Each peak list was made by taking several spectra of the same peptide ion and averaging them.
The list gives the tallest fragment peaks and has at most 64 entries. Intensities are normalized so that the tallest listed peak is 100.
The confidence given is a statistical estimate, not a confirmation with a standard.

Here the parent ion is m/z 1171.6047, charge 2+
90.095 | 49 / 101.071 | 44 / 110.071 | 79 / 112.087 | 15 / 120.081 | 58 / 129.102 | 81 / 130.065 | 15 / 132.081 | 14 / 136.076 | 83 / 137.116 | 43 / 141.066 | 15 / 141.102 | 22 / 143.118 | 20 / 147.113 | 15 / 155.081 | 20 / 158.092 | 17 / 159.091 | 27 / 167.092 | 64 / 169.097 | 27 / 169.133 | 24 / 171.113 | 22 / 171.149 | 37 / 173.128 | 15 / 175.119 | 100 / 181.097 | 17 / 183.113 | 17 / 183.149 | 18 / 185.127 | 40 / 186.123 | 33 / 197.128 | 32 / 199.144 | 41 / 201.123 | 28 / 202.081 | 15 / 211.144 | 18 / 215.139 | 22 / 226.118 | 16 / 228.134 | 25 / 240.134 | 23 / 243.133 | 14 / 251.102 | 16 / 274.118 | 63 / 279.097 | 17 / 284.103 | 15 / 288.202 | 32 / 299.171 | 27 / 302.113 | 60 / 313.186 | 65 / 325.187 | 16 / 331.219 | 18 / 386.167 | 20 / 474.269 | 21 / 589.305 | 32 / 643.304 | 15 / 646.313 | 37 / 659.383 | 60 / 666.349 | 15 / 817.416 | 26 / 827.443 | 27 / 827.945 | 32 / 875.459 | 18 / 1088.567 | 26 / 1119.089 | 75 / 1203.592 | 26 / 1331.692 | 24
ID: VVNVGDVVEVM[Carbamidomethyl]VLDIDEERR
Reliability: likely
Lower-ranked matches: VVNVGDVVEVMVLD[Carbamidomethyl]IDEERR (long shot); VVNVGDVVE[Carbamidomethyl]VMVLDIDEERR (long shot)
Same sequence; the site is what is uncertain.
Annotation for the leading candidate:
90.095 | 49 ? / 101.071 | 44 ? / 110.071 | 79 ? / 112.087 | 15 immonium R-NH3 / 120.081 | 58 ? / 129.102 | 81 ? / 130.065 | 15 ? / 132.081 | 14 ? / 136.076 | 83 ? / 137.116 | 43 ? / 141.066 | 15 ? / 141.102 | 22 ? / 143.118 | 20 ? / 147.113 | 15 ? / 155.081 | 20 ? / 158.092 | 17 y1-NH3+ / 159.091 | 27 ? / 167.092 | 64 ? / 169.097 | 27 ? / 169.133 | 24 ? / 171.113 | 22 ? / 171.149 | 37 a2+ / 173.128 | 15 ? / 175.119 | 100 y1+ / 181.097 | 17 ? / 183.113 | 17 ? / 183.149 | 18 ? / 185.127 | 40 ? / 186.123 | 33 ? / 197.128 | 32 ? / 199.144 | 41 b2+ / 201.123 | 28 ? / 202.081 | 15 ? / 211.144 | 18 ? / 215.139 | 22 ? / 226.118 | 16 ? / 228.134 | 25 ? / 240.134 | 23 ? / 243.133 | 14 ? / 251.102 | 16 ? / 274.118 | 63 ? / 279.097 | 17 ? / 284.103 | 15 ? / 288.202 | 32 ? / 299.171 | 27 ? / 302.113 | 60 ? / 313.186 | 65 b3+ / 325.187 | 16 ? / 331.219 | 18 y2+ / 386.167 | 20 ? / 474.269 | 21 ? / 589.305 | 32 y4+ / 643.304 | 15 ? / 646.313 | 37 ? / 659.383 | 60 ? / 666.349 | 15 b7-NH3+ / 817.416 | 26 y6+ / 827.443 | 27 ? / 827.945 | 32 ? / 875.459 | 18 ? / 1088.567 | 26 ? / 1119.089 | 75 ? / 1203.592 | 26 ? / 1331.692 | 24 ?

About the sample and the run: Organism(s): Escherichia coli. Acquired with HCD fragmentation.